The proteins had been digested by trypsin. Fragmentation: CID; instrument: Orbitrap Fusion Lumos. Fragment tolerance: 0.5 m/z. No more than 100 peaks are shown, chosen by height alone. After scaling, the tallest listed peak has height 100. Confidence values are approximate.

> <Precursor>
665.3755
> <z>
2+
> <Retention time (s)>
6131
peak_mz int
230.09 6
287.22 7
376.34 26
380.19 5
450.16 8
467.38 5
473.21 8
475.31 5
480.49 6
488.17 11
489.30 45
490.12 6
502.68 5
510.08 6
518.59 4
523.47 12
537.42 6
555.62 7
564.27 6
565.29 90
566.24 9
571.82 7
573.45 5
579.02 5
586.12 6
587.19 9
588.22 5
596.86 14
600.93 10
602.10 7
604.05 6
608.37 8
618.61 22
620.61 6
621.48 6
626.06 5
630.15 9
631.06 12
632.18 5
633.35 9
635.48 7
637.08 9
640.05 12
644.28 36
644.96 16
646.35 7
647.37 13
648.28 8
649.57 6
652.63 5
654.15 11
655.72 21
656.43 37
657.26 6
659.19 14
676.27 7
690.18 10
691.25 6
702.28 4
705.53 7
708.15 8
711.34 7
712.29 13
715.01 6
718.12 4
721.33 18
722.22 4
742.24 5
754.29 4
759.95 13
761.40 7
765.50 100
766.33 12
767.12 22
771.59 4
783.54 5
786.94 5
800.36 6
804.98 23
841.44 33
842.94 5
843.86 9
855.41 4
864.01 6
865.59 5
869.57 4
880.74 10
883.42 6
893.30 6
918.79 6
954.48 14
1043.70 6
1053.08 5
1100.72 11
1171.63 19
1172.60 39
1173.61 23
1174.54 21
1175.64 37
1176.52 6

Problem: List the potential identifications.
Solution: [TMT6plex]-GYDFEIK[TMT6plex], probability 0.99

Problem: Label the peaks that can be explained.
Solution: {"376.34": "y1", "489.30": "y2", "765.50": "y4", "287.22": "b1", "565.29": "b3", "712.29": "b4", "841.44": "b5", "954.48": "b6", "656.43": "p-H2O++", "490.12": "y2 iso1", "566.24": "b3 iso1", "766.33": "y4 iso1"}

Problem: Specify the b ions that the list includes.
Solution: b1, b3, b4, b5 and b6.

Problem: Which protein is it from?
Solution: Kinetochore protein NDC80 homolog (NDC80, O14777), residues 434 to 440.

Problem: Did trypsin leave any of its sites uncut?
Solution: No site was missed.